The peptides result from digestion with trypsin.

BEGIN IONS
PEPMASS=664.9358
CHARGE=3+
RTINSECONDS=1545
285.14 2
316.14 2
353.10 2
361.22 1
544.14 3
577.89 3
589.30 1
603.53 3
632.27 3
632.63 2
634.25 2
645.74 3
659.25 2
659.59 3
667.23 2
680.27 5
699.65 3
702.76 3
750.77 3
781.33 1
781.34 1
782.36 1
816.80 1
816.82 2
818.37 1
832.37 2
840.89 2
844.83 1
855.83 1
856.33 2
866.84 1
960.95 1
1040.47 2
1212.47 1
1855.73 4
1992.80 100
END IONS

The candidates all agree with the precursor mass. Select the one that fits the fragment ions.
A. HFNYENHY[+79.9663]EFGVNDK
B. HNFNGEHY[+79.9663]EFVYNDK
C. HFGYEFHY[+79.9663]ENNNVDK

The answer is C, HFGYEFHY[+79.9663]ENNNVDK. Count of matched b and y ions: 1 for A, 1 for B and 10 for C.

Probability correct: 0.99
Peaks accounted for: {"y5": 589.30, "y7": 832.37, "y9": 1212.47, "y10^2+": 680.27, "y14": 1855.73, "b5": 634.25, "b6": 781.33, "b9^2+": 645.74, "b10^2+": 702.76, "b12^2+": 816.80, "b11-18^2+": 750.77, "precursor-98^3+": 632.27, "precursor-17^3+": 659.25, "precursor": 1992.80, "precursor-17^3+ 13C": 659.59}